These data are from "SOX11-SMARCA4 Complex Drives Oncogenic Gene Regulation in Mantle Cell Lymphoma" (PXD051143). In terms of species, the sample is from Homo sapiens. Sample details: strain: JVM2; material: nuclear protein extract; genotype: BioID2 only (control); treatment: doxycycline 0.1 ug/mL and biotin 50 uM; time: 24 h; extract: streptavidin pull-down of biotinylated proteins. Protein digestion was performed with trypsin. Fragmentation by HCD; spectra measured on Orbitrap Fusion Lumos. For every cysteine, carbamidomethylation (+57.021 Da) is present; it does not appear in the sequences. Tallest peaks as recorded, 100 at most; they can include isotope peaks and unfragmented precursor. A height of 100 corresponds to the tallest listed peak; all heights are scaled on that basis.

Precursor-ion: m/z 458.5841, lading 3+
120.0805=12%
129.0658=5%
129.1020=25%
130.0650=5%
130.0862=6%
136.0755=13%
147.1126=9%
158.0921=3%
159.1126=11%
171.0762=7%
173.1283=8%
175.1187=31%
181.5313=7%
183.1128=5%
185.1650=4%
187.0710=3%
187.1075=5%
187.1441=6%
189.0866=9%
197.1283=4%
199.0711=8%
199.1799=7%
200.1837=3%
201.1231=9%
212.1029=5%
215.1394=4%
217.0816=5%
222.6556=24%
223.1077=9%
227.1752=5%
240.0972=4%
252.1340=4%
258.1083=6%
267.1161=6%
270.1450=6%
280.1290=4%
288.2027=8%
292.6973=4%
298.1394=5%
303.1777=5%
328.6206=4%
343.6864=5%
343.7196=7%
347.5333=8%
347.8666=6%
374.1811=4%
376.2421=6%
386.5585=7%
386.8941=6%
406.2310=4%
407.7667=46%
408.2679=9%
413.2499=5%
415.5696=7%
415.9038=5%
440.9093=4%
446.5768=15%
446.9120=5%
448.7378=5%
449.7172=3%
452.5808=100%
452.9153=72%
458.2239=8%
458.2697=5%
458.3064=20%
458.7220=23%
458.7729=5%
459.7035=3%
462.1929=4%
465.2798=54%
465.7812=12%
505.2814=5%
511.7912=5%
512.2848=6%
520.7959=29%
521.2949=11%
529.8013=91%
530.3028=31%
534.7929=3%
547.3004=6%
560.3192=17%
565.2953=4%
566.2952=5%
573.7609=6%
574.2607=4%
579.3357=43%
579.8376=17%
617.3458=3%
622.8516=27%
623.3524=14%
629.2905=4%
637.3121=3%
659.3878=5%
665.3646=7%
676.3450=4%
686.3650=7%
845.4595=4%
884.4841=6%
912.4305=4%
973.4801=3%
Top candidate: ESVEDKLELRR [near certain]
Elemental formula: C57H100N18O21; Monoisotopic mass: 1372.7310 Da; Explained intensity: 60%; Bond coverage: 8 of 10; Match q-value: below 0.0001; Source protein: THO complex subunit 7 (THOC7, Q6I9Y2); Measured neutral mass: 1372.730 Da; Residues the ladder does not order: L7-E8, L9-R10
Ion assignments: 452.5808 -> prec-H2O+++, 529.8013 -> y8++, 452.9153 -> prec-H2O+++ iso1, 465.2798 -> y7++, 407.7667 -> y6++, 579.3357 -> y9++, 530.3028 -> y8++ iso1, 175.1187 -> y1, 520.7959 -> y8-H2O++, 622.8516 -> y10++, 222.6556 -> y3++, 579.8376 -> y9++ iso1, 623.3524 -> y10++ iso1, 465.7812 -> y7++ iso1, 159.1126 -> int. SV-CO, 521.2949 -> y8-H2O++ iso1, 408.2679 -> y6++ iso1, 189.0866 -> a2, 199.0711 -> b2-H2O, 343.7196 -> y5++, 386.5585 -> y9+++, 415.5696 -> y10+++, 386.8941 -> y9+++ iso1, 415.9038 -> y10+++ iso1, 298.1394 -> b3-H2O, 187.1075 -> int. SV, 217.0816 -> b2, 912.4305 -> b8-H2O, 158.0921 -> y1-NH3